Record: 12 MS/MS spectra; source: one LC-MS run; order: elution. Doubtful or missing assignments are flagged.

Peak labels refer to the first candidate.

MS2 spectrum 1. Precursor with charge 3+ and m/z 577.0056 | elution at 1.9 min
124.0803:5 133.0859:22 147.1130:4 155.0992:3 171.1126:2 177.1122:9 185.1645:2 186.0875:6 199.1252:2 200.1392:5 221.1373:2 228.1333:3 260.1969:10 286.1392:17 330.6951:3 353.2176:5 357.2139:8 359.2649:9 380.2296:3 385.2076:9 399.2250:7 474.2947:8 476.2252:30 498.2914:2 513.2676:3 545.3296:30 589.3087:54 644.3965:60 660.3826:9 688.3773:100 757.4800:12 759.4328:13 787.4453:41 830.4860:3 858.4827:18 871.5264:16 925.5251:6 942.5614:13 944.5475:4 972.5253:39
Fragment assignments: 147.1130 [y_1 +K]; 260.1969 [y_2 +I]; 359.2649 [y_3 +V]; 474.2947 [y_4 +D]; 545.3296 [y_5 +A]; 644.3965 [y_6 +V]; 757.4800 [y_7 +I]; 871.5264 [y_8 +N]; 942.5614 [y_9 +A]; 476.2252 [b_4]; 589.3087 [b_5 +I]; 688.3773 [b_6 +V]; 787.4453 [b_7 +V]; 858.4827 [b_8 +A]; 972.5253 [b_9 +N]; 660.3826 [a_6]; 830.4860 [a_8]; 171.1126 [internal VA]; 186.0875 [internal AN]; 200.1392 [internal NI-CO]; 228.1333 [internal NI]; 286.1392 [internal VAD]; 385.2076 [internal VADV]; 399.2250 [internal IVAD]
Best match: GRFDIVVANIVADVIK - 90%
Residues the ladder does not order: G1-D4

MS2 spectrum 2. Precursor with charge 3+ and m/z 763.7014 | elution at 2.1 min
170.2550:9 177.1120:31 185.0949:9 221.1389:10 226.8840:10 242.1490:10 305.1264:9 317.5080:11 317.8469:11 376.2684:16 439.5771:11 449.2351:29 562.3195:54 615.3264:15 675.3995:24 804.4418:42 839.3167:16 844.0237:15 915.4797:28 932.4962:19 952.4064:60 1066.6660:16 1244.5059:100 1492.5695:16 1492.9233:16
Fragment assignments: 449.2351 [y_4]; 562.3195 [y_5 +L]; 675.3995 [y_6 +I]; 804.4418 [y_7 +E]; 932.4962 [y_8 +Q]; 839.3167 [b_7]; 952.4064 [b_8 +I]; 1244.5059 [b_10 +YE]; 915.4797 [y_8-NH3]; 242.1490 [internal LQ]
Best match: DDNIDHEIYELQEILTNSK - 90%
Termini: one end was not made by the enzyme; Residues the ladder does not order: D1-E7, Y9-E10, T16-K19

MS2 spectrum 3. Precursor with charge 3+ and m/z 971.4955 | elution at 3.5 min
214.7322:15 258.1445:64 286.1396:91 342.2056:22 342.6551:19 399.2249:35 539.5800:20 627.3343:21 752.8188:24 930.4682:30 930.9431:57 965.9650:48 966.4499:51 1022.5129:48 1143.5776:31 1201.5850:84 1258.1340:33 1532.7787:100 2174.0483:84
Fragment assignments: 930.4682 [y_16++]; 965.9650 [y_17++ +A]; 1022.5129 [y_18++ +I]; 1143.5776 [y_20++ +IE]; 286.1396 [b_2 +D[Carbamidomethyl]L]; 399.2249 [b_3 +L]; 627.3343 [b_5 +LD]; 258.1445 [a_2]; 342.2056 [internal LLD]
Best match: D[Carbamidomethyl]LLLDIEIAPC[Carbamidomethyl]EIVRDDDNLALSSR - 20%; alternatively [Carbamidomethyl]-DLLLDIEIAPC[Carbamidomethyl]EIVRDDDNLALSSR - 15%

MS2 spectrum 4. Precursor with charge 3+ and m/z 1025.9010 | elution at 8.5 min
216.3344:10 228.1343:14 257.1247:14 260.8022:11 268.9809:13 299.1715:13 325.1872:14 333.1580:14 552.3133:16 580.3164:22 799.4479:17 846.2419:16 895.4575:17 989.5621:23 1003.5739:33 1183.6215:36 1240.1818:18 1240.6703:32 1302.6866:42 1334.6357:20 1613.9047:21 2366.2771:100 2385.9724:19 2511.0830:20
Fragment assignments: 1003.5739 [y_11]; 1302.6866 [y_14 +PSN[Deamidated]]; 2366.2771 [y_23]; 1183.6215 [y_23++]; 1240.1818 [y_24++ +I]; 257.1247 [b_3 +ANA]; 580.3164 [b_6-NH3]; 228.1343 [internal LN]; 299.1715 [internal NAL]; 1240.6703 [y_24++ iso1]
Best match: ANALNLIGFNFPFIIKPSN[Deamidated]AGSSLGVSVVK - 55%

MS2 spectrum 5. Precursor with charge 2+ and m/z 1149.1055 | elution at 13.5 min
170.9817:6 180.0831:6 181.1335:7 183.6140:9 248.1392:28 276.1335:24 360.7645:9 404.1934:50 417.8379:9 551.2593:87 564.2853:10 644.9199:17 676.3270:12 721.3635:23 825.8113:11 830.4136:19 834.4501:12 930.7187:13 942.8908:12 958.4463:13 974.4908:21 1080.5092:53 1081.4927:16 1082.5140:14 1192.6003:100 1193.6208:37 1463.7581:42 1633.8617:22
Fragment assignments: 1192.6003 [y_10]; 1463.7581 [y_13 +SAL]; 1633.8617 [y_15 +GL]; 276.1335 [b_2 +[Carbamidomethyl]-AF]; 404.1934 [b_3 +Q]; 551.2593 [b_4 +F]; 721.3635 [b_6 +LG]; 834.4501 [b_7 +L]; 830.4136 [y_7-NH3]; 248.1392 [a_2]; 1193.6208 [y_10 iso1]
Best match: [Carbamidomethyl]-AFQFLGLSALPTFIC[Carbamidomethyl]NDVVK - 40%

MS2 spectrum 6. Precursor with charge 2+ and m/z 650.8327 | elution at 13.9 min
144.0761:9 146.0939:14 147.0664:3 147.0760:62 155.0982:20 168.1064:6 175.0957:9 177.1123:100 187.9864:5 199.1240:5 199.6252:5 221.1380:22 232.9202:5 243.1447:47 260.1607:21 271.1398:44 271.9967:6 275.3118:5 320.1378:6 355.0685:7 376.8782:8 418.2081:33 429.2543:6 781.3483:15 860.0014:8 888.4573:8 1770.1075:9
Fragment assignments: 147.0760 [y_1 +Q]; 260.1607 [y_2 +I]; 271.1398 [b_2 +[Carbamidomethyl]-NV]; 418.2081 [b_3 +F]; 781.3483 [b_6 +FTD]; 144.0761 [a_1]; 243.1447 [a_2]
Best match: [Carbamidomethyl]-NVFFTDFIIQ - 70%

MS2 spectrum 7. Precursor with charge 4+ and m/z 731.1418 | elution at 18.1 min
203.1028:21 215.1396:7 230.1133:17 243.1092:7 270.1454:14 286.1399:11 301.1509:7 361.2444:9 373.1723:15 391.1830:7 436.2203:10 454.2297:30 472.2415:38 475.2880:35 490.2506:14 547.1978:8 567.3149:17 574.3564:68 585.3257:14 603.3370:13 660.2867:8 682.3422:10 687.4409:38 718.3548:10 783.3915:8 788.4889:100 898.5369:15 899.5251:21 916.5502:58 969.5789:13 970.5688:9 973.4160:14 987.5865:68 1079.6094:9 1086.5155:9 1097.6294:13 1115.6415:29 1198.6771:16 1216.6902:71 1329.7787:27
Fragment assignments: 361.2444 [y_3 +TLK]; 475.2880 [y_4 +N]; 203.1028 [b_2 +TT]; 391.1830 [b_4 +TS]; 490.2506 [b_5 +V]; 603.3370 [b_6 +I]; 286.1399 [b_3-H2O]; 373.1723 [b_4-H2O]; 472.2415 [b_5-H2O]; 585.3257 [b_6-H2O]; 301.1509 [internal TQA]
Best match: TTTSVIDTTNDAQNLLTQAQTIINTLK isolated at M+3 - 90%
Residues the ladder does not order: T3-S4, D7-I23, T25-K27

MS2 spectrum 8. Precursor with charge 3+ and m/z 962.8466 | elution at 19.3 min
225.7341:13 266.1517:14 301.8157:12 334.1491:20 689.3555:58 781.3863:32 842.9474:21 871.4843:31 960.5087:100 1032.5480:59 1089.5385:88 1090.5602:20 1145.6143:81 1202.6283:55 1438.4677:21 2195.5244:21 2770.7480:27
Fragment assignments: 689.3555 [y_6]; 960.5087 [y_9 +GTI]; 1089.5385 [y_10 +E]; 1202.6283 [y_11 +L]; 1032.5480 [b_9]; 1145.6143 [b_10 +L]; 842.9474 [b_15++]; 1090.5602 [b_20-H2O++]
Best match: DAVSK[Carbamidomethyl]VDFILPSLNQLEGTITNIEGR - 10%; alternatively D[Carbamidomethyl]AVSKVDFILPSLNQLEGTITNIEGR - 5%; alternatively DAVSKVD[Carbamidomethyl]FILPSLNQLEGTITNIEGR - 5%; alternatively [Carbamidomethyl]-DAVSKVDFILPSLNQLEGTITNIEGR - 5%

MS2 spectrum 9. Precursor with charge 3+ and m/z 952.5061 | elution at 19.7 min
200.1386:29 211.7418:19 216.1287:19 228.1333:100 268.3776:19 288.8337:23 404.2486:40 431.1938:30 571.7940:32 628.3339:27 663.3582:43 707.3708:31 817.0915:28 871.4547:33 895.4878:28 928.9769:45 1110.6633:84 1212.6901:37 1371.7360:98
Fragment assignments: 404.2486 [y_4]; 1110.6633 [y_10]; 1371.7360 [y_12 +C[Carbamidomethyl]T]; 228.1333 [b_2 +[Carbamidomethyl]-LG]; 571.7940 [b_10++]; 628.3339 [b_11++ +I]; 707.3708 [b_13++ +SA]; 200.1386 [a_2]; 431.1938 [internal PAFD]
Best match: [Carbamidomethyl]-LGIENKPAFDISAAC[Carbamidomethyl]TGFIYLLSVAK - 30%

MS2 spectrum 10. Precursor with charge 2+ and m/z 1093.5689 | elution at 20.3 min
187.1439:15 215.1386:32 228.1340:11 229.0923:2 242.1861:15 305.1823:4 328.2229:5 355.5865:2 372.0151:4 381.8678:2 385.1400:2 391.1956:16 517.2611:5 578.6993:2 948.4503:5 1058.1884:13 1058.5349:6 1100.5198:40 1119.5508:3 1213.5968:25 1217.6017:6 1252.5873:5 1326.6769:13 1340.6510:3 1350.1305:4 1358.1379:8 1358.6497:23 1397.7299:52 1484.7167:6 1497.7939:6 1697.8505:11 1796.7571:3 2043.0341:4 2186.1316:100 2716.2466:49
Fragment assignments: 1100.5198 [y_9]; 1213.5968 [y_10 +I]; 1326.6769 [y_11 +L]; 1397.7299 [y_12 +A]; 228.1340 [b_2 +LN]; 391.1956 [b_3 +Y]; 2186.1316 [parent]
Best match: LNYVEAVALISAH[Carbamidomethyl]IMEEAR - 15%; alternatively LNYVEAVALISAHIM[Carbamidomethyl]EEAR - 10%; alternatively LNYVEAVALISAHIME[Carbamidomethyl]EAR - 5%; alternatively LNYVEAVALISAHIMEE[Carbamidomethyl]AR - 5%

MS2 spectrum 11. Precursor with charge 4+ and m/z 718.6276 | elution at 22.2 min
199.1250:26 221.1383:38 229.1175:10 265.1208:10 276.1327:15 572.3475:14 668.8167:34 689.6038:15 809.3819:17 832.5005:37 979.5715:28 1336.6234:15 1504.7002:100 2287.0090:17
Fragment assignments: 572.3475 [y_5]; 832.5005 [y_7 +LF]; 979.5715 [y_8 +F]; 1336.6234 [b_11]; 668.8167 [b_11++]; 1504.7002 [b_13 +PA]; 809.3819 [b_14++ +I]; 221.1383 [y_4-NH3++]; 229.1175 [internal LD]; 276.1327 [internal FQ]
Best match: [Carbamidomethyl]-SPYKHTSYSLDPAIFQFLFNLGIR - 20%; alternatively SPYKH[Carbamidomethyl]TSYSLDPAIFQFLFNLGIR - 10%

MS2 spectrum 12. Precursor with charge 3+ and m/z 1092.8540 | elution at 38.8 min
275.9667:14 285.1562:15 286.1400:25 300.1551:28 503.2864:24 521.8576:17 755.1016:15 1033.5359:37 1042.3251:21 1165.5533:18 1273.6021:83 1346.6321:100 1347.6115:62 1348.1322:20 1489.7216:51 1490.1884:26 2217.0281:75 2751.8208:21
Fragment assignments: 503.2864 [y_4]; 1033.5359 [y_9]; 2217.0281 [y_19]; 1165.5533 [y_20++ +I]; 1346.6321 [y_23++ +FSQ]; 300.1551 [b_3 +DAI]; 1273.6021 [b_23++]; 286.1400 [internal IGD]
Best match: DAIGDLFSQITESAH[Carbamidomethyl]TEEELSSQVEQLSR - 15%; alternatively DAIGDLFSQITESAHTEEE[Carbamidomethyl]LSSQVEQLSR - 5%; alternatively DAIGDLFSQITESAHTE[Carbamidomethyl]EELSSQVEQLSR - 5%; alternatively DAIGDLFSQITESAHTEE[Carbamidomethyl]ELSSQVEQLSR - 5%

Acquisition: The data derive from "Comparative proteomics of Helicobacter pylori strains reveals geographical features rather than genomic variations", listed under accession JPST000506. Protease for the digest: trypsin.